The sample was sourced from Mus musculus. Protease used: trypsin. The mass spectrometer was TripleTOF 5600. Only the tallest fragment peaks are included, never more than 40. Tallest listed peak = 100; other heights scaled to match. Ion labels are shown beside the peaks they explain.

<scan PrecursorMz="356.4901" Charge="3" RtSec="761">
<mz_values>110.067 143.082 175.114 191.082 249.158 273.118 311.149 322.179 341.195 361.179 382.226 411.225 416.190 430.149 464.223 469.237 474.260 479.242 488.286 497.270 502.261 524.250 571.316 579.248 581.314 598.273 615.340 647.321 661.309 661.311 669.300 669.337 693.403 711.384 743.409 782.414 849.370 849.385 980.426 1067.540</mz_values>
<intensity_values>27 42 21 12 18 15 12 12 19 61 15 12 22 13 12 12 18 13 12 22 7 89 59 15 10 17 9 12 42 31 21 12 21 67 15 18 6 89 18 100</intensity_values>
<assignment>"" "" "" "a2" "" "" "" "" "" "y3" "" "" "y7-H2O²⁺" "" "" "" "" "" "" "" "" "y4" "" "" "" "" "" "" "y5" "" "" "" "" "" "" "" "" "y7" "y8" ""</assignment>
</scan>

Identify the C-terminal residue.
Arginine, i.e. R.

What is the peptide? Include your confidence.
SMSTHYGER (0.99)

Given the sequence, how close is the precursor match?
The theoretical value, m/z 356.4907, yields a relative error of -1.6 ppm.